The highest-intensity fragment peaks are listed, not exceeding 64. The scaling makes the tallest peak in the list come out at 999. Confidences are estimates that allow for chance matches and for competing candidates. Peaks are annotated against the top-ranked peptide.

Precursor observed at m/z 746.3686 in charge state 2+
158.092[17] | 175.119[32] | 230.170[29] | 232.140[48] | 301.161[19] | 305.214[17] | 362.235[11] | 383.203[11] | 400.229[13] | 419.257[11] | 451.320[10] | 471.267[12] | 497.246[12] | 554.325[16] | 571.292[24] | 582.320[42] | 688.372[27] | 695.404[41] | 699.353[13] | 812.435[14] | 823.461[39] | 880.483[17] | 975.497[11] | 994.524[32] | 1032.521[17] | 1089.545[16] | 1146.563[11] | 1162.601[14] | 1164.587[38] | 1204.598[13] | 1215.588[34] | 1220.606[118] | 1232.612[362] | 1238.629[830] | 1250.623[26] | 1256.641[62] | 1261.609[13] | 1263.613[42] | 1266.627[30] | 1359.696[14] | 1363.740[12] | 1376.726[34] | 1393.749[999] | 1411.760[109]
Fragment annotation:
175.119 → y1 +R
232.140 → y2 +G
362.235 → b1 +[+304.2071]-G
419.257 → b2 +G
582.320 → b3 +Y
695.404 → b4 +L
823.461 → b5 +Q
880.483 → b6 +G
994.524 → b7 +N
158.092 → y1-NH3
301.161 → y3-H3PO4
400.229 → y4-H3PO4
571.292 → y6-H3PO4
699.353 → y7-H3PO4
812.435 → y8-H3PO4
975.497 → y9-H3PO4
1032.521 → y10-H3PO4
554.325 → a3
305.214 → cleaved tag
Assignment: [+304.2071]-GGYLQGNVS[+79.9663]GR
Conf.: high, 90%
Mods: a TMTpro tag on the N-terminus and phosphorylation on S9
Molecular formula: C54[13C]7H100N17[15N]2O22P
Backbone bonds with an ion: 9 of 10
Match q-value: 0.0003
Precursor neutral mass: 1490.723 Da
Stretches of unproven order: V8-S9

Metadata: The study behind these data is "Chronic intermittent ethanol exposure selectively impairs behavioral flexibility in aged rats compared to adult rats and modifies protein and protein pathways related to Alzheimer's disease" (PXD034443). The sample was prepared from Rattus norvegicus. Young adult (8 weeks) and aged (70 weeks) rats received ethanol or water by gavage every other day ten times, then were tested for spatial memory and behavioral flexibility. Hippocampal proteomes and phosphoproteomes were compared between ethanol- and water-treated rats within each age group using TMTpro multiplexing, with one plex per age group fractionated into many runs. Conditions of this sample: material: hippocampus; time: young adult (8 weeks old at start); extract: phosphopeptide enrichment; tmt mix: ethanol gavage and water gavage rats; fraction: 3. Protein cleavage by trypsin. The experiment used Q Exactive HF as its mass spectrometer.